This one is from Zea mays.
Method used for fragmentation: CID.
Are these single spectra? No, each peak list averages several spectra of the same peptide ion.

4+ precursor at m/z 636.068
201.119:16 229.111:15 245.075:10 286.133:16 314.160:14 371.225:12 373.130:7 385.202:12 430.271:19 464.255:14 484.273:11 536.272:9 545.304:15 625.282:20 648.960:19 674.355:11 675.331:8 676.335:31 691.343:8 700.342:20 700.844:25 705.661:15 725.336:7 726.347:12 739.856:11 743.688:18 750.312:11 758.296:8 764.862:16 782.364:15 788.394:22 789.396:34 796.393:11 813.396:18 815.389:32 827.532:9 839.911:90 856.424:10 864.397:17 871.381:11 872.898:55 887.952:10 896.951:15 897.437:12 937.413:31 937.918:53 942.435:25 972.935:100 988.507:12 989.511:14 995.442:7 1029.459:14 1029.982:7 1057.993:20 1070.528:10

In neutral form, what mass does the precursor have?
A neutral mass of 2540.243 Da follows from (m/z − 1.00728) × 4.

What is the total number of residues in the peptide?
23 residues in total.

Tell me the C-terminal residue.
Arginine, written R.

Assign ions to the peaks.
y4 430.271; y5 545.304; y6 676.335; y7 813.396; y8 942.435; y9 1070.528; y12 2+ 700.342; y13 2+ 764.862; y14 2+ 815.389; y15 2+ 872.898; y16 2+ 937.413; y16 3+ 625.282; y17 2+ 972.935; y17 3+ 648.960; y18 2+ 1029.459; y19 2+ 1057.993; y19 3+ 705.661; b3 314.160; b5 484.273; y12-H2O 2+ 691.343; y15-NH3 2+ 864.397; int(SL) 201.119; int(DL) 229.111; int(ED) 245.075; int(DLG) 286.133; int(LKE) 371.225; int(VDLG) 385.202; y12 2+ M+1 700.844; y16 2+ M+1 937.918

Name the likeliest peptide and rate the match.
VVDLGIAEDTEESLKEHMDAALR
Confidence in the match: firm
Competing matches: none

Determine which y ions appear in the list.
y4, y5, y6, y7, y8, y9, y12, y13, y14, y15, y16, y17, y18 and y19.

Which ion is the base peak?
m/z 972.935 corresponds to y17 2+, i.e. the last 17 residues (AEDTEESLKEHMDAALR), charge 2+.

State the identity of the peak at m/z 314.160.
You are looking at b3 at m/z 314.160, which corresponds to the first 3 residues (VVD), charge 1+.

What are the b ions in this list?
b3 and b5.